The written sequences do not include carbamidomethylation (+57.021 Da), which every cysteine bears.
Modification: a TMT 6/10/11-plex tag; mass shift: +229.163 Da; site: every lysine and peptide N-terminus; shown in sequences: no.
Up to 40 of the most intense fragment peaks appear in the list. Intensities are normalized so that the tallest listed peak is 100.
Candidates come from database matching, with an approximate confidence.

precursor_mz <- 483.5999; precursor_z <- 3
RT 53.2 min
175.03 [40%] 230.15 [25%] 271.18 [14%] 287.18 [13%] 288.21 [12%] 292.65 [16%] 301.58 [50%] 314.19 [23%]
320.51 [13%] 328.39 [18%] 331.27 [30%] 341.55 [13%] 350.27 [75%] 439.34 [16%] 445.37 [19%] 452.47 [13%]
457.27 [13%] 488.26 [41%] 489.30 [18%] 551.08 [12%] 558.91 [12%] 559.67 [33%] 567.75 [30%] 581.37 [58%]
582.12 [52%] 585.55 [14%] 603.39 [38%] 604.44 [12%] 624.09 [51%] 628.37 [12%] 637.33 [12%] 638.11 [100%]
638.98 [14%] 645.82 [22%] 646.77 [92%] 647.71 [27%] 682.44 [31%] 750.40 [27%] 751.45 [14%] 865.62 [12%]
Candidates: {"TPRDFEWLR": "99%"}
PTMs: only the fixed ones
Molecular formula: C64[13C]4H102N17[15N]O17
Calculated monoisotopic mass: 1447.7775 Da
Error: +0.3 ppm
Backbone bonds with an ion: 7 of 8
Protein match: PX domain-containing protein (PCAL00307_LOCUS21353, A0A7S4A709)
Precursor neutral mass: 1447.778 Da
Peak labels: 638.11 is b8++, 350.27 is b4++, 581.37 is b7++, 488.26 is b6++, 175.03 is y1, 603.39 is y4, 559.67 is y8++, 331.27 is b1, 750.40 is y5, 292.65 is b3++, 751.45 is y5 isotope, 271.18 is y2-NH3, 341.55 is y7+++ or b4-H2O++, 457.27 is y3-NH3, 604.44 is y4 isotope, 865.62 is y6

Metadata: Sampled organism(s): Pelagomonas calceolata. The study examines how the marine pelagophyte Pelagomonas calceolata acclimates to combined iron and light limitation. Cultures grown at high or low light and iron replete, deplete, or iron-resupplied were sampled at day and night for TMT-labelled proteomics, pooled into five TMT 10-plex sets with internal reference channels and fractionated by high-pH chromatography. Sample details: strain: CCMP1756; material: cells; medium: Aquil synthetic seawater; mixed conditions: iron replete, deplete and resupply at high and low light, day and night, plus pooled reference; fraction: 3. Protease: trypsin. Measured on LTQ Orbitrap Velos (CID). MS2 resolution: low (0.5 m/z tolerance).